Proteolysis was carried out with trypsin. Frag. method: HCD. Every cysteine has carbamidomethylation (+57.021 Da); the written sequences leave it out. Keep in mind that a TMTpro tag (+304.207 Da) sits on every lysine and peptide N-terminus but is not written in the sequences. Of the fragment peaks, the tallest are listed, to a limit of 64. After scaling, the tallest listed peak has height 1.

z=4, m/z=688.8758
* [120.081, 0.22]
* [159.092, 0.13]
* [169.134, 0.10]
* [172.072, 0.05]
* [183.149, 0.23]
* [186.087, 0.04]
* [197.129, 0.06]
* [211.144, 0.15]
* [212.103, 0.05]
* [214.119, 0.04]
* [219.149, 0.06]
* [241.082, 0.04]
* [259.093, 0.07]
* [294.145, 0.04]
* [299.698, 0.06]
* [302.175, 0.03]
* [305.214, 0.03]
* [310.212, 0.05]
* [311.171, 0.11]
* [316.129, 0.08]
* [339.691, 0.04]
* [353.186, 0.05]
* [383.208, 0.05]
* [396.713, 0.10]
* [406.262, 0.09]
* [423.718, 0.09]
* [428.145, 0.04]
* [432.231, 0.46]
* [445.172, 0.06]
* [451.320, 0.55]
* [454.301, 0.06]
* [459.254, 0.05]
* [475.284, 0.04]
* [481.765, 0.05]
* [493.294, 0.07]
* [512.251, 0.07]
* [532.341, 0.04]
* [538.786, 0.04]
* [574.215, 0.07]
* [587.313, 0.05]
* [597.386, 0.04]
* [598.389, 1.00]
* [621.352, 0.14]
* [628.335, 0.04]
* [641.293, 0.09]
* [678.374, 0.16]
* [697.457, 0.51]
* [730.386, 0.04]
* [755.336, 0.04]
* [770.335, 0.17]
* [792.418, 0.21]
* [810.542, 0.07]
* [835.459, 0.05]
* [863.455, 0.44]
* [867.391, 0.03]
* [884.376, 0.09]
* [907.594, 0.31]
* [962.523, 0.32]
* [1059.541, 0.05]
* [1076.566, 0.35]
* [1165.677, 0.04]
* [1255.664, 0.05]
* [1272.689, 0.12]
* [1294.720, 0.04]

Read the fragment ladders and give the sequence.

The precursor ion at m/z 688.8758 carries charge 4+, so its neutral mass is 2751.474 Da.

Reading from the C-terminal end, the y series starts at water plus a proton (19.018):
y1 451.320: +432.302 = K(+304.21)
y2 598.389: +147.069 = F
y3 697.457: +99.068 = V
y4 810.542: +113.085 = L/I
y5 907.594: +97.052 = P
y7 1165.677: +258.083 = possibly E + E
y8 1294.720: +129.043 = E
MH+ - last y ion: 1457.76 = residues left unassigned

b series from the N-terminal end, starting value H+ (1.007):
b1 406.262: +405.255 = T with the terminal +304.21
b2 493.294: +87.032 = S
b3 621.352: +128.058 = Q
b4 678.374: +57.022 = G
b5 792.418: +114.044 = N
b6 863.455: +71.037 = A
b7 962.523: +99.068 = V
b8 1076.566: +114.043 = N
b10 1272.689: +196.123 = a gap that may be P + V (this step gives no order)

Between the cleavages of b 1272.689 and y 1294.720, by the precursor mass: 186.08 = W

Partial sequence: TSQGNAVN(196.123 Da)WE(258.083 Da)PLVFK. Leu and Ile weigh the same, so both are written L.

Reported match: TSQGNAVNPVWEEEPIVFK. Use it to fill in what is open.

196.123 = PV (calculated 196.121)
258.083 = EE (calculated 258.085)
Calculated mass 2751.473 Da; observed 2751.474 Da.

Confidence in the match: very strong
Assigned peaks: y1 at 451.320 | y2 at 598.389 | y2++ at 299.698 | y3 at 697.457 | y4 at 810.542 | y5 at 907.594 | y5++ at 454.301 | y7 at 1165.677 | y8 at 1294.720 | b1 at 406.262 | b2 at 493.294 | b3 at 621.352 | b4 at 678.374 | b5 at 792.418 | b6 at 863.455 | b7 at 962.523 | b8 at 1076.566 | b10 at 1272.689 | b2-H2O at 475.284 | b8-NH3 at 1059.541 | b10-NH3 at 1255.664 | a6 at 835.459 | int PV-CO at 169.134 | int GN at 172.072 | int PI-CO at 183.149 | int QG at 186.087 | int PV at 197.129 | int PI at 211.144 | int NP at 212.103 | int VN at 214.119 | int EE-H2O at 241.082 | int EE at 259.093 | int PIV at 310.212 | int VNP at 311.171 | int WE at 316.129 | int PVW at 383.208 | int WEE at 445.172 | int PVWE at 512.251 | int WEEE at 574.215 | int PVWEE at 641.293 | int PVWEEE at 770.335 | imm F at 120.081 | imm W at 159.092 | intact tag at 305.214